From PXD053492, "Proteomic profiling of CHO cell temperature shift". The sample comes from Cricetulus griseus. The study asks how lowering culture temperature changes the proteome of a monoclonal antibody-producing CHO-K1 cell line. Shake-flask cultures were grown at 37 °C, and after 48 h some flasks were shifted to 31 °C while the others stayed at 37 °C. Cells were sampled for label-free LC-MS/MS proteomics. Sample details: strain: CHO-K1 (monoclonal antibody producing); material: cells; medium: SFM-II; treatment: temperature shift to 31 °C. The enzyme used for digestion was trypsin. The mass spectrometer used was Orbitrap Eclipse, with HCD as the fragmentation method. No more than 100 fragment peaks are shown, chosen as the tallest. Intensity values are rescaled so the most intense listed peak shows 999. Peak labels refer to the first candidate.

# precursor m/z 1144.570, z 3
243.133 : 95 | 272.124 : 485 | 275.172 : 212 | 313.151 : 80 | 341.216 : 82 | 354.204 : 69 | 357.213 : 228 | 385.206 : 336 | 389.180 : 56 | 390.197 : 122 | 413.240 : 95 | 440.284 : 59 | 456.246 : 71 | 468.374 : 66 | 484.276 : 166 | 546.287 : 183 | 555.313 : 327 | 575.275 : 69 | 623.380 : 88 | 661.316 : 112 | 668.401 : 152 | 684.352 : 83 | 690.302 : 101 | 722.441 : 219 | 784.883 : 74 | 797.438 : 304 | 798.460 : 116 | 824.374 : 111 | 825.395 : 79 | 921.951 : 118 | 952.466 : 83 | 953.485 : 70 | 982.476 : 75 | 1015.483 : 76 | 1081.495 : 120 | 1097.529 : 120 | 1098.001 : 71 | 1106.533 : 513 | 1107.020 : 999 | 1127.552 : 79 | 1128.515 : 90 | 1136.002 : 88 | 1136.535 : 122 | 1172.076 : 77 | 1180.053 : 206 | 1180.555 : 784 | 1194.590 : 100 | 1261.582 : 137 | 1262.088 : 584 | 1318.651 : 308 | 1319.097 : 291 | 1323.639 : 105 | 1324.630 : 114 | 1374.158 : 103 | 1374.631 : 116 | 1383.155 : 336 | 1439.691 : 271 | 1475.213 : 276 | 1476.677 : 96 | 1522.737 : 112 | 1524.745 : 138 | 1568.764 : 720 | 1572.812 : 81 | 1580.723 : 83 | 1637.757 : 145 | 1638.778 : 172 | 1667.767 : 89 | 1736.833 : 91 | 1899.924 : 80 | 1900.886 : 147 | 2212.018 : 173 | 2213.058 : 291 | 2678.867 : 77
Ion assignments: 1106.533 [y20²⁺]; 272.124 [b3]; 385.206 [b4]; 555.313 [b6]; 797.438 [b8]; 357.213 [a4]; 275.172 [y3]; 1180.053 [y21²⁺]; 546.287 [y6]; 2212.018 [y20]; 484.276 [b5]; 668.401 [b7]; 1637.757 [y15]; 1261.582 [y22²⁺]; 390.197 [y4]; 1097.529 [y20-H2O²⁺]; 1522.737 [y14]; 661.316 [y7]; 824.374 [y8]; 1323.639 [y12]; 1194.590 [y11]; 413.240 [internal VALE]; 1736.833 [y16]; 952.466 [y9]; 341.216 [internal GIVA]; 313.151 [internal PSQ]; 1098.001 [y20-NH3²⁺]
Shortlist:
1) DVGIVALEIYFPSQYVDQAELEKYDGVDAGK (prob. 99%)
Modified residues: none | Theoretical neutral mass: 3430.6820 Da | Bonds covered: 20 of 30 | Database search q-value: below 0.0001